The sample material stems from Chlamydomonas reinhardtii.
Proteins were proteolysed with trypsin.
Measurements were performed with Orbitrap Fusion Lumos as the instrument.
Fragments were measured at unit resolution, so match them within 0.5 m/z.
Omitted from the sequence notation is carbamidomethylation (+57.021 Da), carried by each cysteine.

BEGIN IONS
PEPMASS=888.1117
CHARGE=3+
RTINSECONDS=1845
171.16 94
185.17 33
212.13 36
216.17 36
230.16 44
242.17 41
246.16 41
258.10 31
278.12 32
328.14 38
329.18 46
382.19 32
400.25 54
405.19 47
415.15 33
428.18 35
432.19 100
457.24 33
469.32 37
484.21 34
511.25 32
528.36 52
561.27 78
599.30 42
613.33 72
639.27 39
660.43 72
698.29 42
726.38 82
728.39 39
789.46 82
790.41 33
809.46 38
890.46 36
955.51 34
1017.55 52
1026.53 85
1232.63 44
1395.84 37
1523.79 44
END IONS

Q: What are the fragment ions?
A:
y2	246.16
y4	432.19
y5	561.27
y6	660.43
y7	789.46
y9	1017.55
y11	1232.63
y12	1395.84
y14	1523.79
b2	171.16
b3	242.17
b5	428.18
b8	613.33
b9	726.38
b11	955.51
b12	1026.53
b14²⁺	599.30
b10-H2O	809.46
y7 M+1	790.41

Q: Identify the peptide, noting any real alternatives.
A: VAAGEAGGITQAIGAYNTEVEVEGEVK
Match confidence: 99%

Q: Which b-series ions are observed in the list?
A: b2, b3, b5, b8, b9, b11, b12 and b14.

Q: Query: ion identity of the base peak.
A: You are looking at y4 at m/z 432.19, which corresponds to the last 4 residues (GEVK), charge 1+.

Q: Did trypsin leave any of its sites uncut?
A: No missed sites.